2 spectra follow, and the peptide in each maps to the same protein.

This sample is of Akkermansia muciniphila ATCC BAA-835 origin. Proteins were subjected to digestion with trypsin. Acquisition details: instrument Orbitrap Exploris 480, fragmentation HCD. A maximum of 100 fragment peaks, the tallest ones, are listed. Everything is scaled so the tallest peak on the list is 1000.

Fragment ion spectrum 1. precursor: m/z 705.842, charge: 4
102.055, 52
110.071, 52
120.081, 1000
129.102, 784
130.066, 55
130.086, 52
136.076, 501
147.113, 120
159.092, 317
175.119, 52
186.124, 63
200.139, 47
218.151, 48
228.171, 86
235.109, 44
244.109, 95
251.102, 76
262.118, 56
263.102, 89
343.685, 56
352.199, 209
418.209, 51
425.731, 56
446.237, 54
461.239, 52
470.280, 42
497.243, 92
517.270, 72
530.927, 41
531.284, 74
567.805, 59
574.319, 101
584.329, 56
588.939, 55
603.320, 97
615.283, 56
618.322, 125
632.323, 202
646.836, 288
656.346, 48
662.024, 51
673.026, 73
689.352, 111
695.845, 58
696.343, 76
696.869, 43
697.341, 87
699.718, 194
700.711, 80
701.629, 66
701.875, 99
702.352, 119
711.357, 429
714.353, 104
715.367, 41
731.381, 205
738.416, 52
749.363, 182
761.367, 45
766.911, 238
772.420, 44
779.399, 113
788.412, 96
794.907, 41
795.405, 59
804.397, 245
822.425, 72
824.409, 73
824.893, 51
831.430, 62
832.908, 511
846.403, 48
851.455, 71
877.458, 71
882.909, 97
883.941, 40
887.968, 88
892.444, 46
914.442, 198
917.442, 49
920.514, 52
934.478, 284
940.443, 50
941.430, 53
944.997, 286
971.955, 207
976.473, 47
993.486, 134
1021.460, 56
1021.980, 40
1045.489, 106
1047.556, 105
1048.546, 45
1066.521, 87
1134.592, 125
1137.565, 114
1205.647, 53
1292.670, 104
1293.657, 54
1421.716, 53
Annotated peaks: 147.11 [y1 +K]; 218.15 [y2 +A]; 446.24 [y4 +NN]; 517.27 [y5 +A]; 618.32 [y6 +T]; 749.36 [y7 +M]; 877.46 [y8 +K]; 934.48 [y9 +G]; 1047.56 [y10 +L]; 1134.59 [y11 +S]; 567.81 [y11^2]; 1205.65 [y12 +A]; 603.32 [y12^2]; 1292.67 [y13 +S]; 646.84 [y13^2]; 1421.72 [y14 +E]; 711.36 [y14^2]; 804.40 [y15^2 +W]; 832.91 [y16^2 +G]; 914.44 [y17^2 +Y]; 971.96 [y18^2 +D]; 1045.49 [y19^2 +F]; 262.12 [b2 +FN]; 632.32 [b5 +KQN]; 731.38 [b6 +V]; 993.49 [b8 +FD]; 497.24 [b8^2]; 129.10 [y1-18]; 130.09 [y1-17]; 200.14 [y2-18]; 917.44 [y9-17]; 702.35 [y14-18^2]; 244.11 [b2-18]; 615.28 [b5-17]; 714.35 [b6-17]; 186.12 [int(GK)]; 235.11 [int(FD-28)]; 263.10 [int(FD)]; 102.06 [immonium E]; 120.08 [immonium F]; 136.08 [immonium Y]; 159.09 [immonium W]
Best match: FNKQNVFDYGWESASLGKMTANNAK
Estimated confidence: 0.99
Looks chimeric with: VKNIEPGLKAMFVDIGQEK/3 at m/z 706.06, with 228.17 [b2]; 461.24 [y4]; 574.32 [y5]; 689.35 [y6]; 738.42 [b7]; 788.41 [y7]; 1066.52 [y9]; 1137.57 [y10]

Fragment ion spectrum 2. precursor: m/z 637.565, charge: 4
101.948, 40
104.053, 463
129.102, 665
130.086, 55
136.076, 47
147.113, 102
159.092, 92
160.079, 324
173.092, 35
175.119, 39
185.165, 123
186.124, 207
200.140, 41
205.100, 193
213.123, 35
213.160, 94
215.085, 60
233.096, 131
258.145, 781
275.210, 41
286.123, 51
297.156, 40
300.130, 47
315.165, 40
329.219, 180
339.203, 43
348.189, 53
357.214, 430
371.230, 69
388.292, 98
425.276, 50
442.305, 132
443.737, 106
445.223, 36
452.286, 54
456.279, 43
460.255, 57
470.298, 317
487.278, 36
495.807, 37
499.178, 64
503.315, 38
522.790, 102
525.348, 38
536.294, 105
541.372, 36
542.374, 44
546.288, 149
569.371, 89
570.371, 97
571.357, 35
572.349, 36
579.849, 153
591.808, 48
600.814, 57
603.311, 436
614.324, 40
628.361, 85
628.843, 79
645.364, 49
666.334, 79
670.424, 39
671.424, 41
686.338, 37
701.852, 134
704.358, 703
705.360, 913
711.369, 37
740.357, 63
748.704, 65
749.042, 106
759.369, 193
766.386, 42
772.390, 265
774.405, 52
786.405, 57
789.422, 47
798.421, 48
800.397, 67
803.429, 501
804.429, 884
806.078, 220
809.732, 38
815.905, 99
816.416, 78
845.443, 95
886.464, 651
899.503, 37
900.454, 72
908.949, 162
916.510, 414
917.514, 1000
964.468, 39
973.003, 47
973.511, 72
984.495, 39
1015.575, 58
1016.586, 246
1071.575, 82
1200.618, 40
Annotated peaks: 147.11 [y1 +K]; 275.21 [y2 +K]; 388.29 [y3 +L]; 503.32 [y4 +D]; 789.42 [y7 +GND]; 886.46 [y8 +P]; 443.74 [y8^2]; 1071.58 [y10 +GK]; 536.29 [y10^2]; 1200.62 [y11 +E]; 600.81 [y11^2]; 666.33 [y12^2 +M]; 701.85 [y13^2 +A]; 759.37 [y14^2 +D]; 815.91 [y15^2 +L]; 908.95 [y16^2 +W]; 973.00 [y17^2 +K]; 748.70 [y20^3 +NNA]; 772.39 [y21^3 +A]; 806.08 [y22^3 +T]; 233.10 [b2 +MT]; 129.10 [y1-18]; 130.09 [y1-17]; 591.81 [y11-18^2]; 964.47 [y17-17^2]; 215.09 [b2-18]; 286.12 [b3-18]; 205.10 [a2]; 297.16 [int(EGK-18)]; 300.13 [int(ANN)]; 315.17 [int(EGK)]; 357.21 [int(DLK)]; 499.18 [int(PGNDD)]; 104.05 [immonium M]; 159.09 [immonium W]; 749.04 [y20^3 13C]; 973.51 [y17^2 13C]
Best match: MTANNAKWLDAMEGKPGNDDLKK
Estimated confidence: 0.99

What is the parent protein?
PA14 domain-containing protein (Amuc_1246, B2URI6).

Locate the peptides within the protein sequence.
FNKQNVFDYGWESASLGKMTANNAK (260-284), MTANNAKWLDAMEGKPGNDDLKK (278-300).

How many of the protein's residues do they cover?
The peptides cover 41 of the 415 residues, i.e. 10%.